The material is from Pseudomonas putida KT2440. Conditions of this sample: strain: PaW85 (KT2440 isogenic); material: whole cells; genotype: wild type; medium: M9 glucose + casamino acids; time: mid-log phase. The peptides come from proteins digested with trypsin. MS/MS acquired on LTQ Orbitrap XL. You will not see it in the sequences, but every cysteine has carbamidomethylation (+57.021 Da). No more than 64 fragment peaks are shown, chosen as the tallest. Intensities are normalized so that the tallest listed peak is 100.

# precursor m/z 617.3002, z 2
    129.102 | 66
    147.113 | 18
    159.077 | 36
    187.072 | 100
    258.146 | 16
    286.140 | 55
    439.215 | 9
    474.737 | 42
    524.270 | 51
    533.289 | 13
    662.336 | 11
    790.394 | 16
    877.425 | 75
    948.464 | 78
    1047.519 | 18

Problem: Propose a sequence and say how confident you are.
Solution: GEVASQEEKEK [99%]

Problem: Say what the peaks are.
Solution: y(1)-H2O at 129.102, y(1) at 147.113, a(2) at 159.077, b(2) at 187.072, a(3) at 258.146, b(3) at 286.140, y(7) 2+ at 439.215, y(8) 2+ at 474.737, y(9) 2+ at 524.270, y(4) at 533.289, y(5) at 662.336, y(6) at 790.394, y(7) at 877.425, y(8) at 948.464

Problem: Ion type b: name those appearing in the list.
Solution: b2 and b3.

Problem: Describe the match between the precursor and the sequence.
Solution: Theory gives m/z 617.3015; the error is then -2.1 ppm.